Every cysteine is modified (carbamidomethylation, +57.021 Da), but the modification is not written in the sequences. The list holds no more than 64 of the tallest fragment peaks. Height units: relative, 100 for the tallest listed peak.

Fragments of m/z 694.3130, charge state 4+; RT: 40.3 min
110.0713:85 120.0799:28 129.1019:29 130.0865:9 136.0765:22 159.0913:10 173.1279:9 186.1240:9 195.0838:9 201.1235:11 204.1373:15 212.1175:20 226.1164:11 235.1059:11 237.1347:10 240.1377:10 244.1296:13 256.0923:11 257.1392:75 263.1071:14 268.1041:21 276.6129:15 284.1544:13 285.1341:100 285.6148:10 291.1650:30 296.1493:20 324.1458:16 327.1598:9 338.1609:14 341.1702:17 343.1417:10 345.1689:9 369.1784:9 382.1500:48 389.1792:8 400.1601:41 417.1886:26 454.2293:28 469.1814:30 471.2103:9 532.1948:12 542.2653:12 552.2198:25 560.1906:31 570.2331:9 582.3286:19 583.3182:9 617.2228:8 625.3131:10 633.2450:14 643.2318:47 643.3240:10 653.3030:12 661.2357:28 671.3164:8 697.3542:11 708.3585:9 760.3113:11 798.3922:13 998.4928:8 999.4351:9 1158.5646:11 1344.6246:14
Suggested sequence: HFDCTVEGSIFHWCSLTDKYSGK
Chance of being right: 0.99
PTMs: only the fixed ones; Elemental formula: C123H176N32O38S2; Theoretical neutral mass: 2773.2265 Da; Precursor mass error: -1.3 ppm; Matched intensity: 66%; Protein match: Epididymal protein 52 (EP52-c1, O97690); Residues: 393-415; Neutral mass: 2773.223 Da; Residues whose order the peaks leave open: H1-F2, E7-H12, C14-L16, G22-K23
Annotation: 110.0713 = Imm-H, 120.0799 = Imm-F, 129.1019 = y1-H2O, 130.0865 = y1-NH3, 136.0765 = Imm-Y, 159.0913 = Imm-W, 173.1279 = internal TV-CO, 186.1240 = y2-H2O, 201.1235 = internal TV, 204.1373 = y2, 244.1296 = internal DK, 257.1392 = a2, 285.1341 = b2, 291.1650 = y3, 296.1493 = internal HW-CO, 324.1458 = internal HW, 382.1500 = b3-H2O, 400.1601 = b3, 454.2293 = y4, 471.2103 = internal FHW, 532.1948 = a4, 560.1906 = b4, 582.3286 = y5, 633.2450 = a5, 643.2318 = b5-H2O, 661.2357 = b5, 697.3542 = y6, 760.3113 = b6, 798.3922 = y7, 1158.5646 = y10, 1344.6246 = y11

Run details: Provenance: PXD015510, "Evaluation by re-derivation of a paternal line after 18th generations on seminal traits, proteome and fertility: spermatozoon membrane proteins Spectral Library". The sample was taken from Oryctolagus cuniculus cuniculus. Pooled sperm membrane protein extracts resolved by 1D SDS-PAGE, 5 gel slices in-gel trypsin digested; nanoLC C18 30-min gradient on TripleTOF 5600, data-dependent acquisition for SWATH spectral library. Sample details: strain: paternal line R; material: spermatozoa. Proteolysis was carried out with trypsin. Instrument for these spectra: TripleTOF 5600.